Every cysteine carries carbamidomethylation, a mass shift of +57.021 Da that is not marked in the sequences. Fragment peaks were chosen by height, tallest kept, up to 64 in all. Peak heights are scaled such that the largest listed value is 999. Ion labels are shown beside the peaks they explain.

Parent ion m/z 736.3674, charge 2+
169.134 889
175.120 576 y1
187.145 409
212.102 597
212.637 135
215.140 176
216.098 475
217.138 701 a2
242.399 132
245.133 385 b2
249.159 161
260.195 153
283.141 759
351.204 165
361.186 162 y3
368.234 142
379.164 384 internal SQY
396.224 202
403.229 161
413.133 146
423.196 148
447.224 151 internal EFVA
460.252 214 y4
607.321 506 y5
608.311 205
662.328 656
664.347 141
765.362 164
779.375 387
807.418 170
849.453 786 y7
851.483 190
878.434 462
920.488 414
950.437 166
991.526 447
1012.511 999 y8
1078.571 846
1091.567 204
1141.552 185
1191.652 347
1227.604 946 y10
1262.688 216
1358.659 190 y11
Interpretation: LMSQYIEFVADR
Conf.: firm, 99%
Modified residues: none; Theoretical neutral mass: 1470.7177 Da; Bond coverage: 8 of 11; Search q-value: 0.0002; Order not fixed by the main ion series: S3-Q4, I6-E7, A10-D11

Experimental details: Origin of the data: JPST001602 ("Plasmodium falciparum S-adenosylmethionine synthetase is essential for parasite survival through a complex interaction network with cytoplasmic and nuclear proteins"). Sample conditions: organism: Plasmodium falciparum; strain: NF54; extract: streptavidin pull-down of biotinylated proteins; method: nanoLC-MS/MS Orbitrap Exploris 480 DDA positive mode. Peptides were generated by digestion with trypsin. Fragmented using HCD.